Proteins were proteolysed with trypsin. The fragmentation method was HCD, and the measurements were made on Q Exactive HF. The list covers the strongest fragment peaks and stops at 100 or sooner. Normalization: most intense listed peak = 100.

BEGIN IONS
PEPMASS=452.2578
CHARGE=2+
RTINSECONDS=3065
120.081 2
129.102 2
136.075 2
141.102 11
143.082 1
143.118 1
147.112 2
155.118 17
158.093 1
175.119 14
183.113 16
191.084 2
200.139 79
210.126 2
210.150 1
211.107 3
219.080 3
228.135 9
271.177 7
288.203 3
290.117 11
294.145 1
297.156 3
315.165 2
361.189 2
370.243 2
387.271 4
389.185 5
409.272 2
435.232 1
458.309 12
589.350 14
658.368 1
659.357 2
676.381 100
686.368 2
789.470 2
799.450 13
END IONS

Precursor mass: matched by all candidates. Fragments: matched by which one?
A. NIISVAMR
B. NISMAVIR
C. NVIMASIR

Best fit: B
Number of matched b and y ions: 4 for A, 9 for B and 3 for C.

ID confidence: very strong
Fragment annotation:
y1	175.119
y2	288.203
y3	387.271
y4	458.309
y5	589.350
y6	676.381
y7	789.470
b2	228.135
b3	315.165
y1-NH3	158.093
y2-NH3	271.177
y3-NH3	370.243
y6-H2O	658.368
y6-NH3	659.357
b2-H2O	210.126
b2-NH3	211.107
b3-H2O	297.156
a2	200.139
int. SM-CO	191.084
int. SM	219.080
int. SMA	290.117
int. SMAV	389.185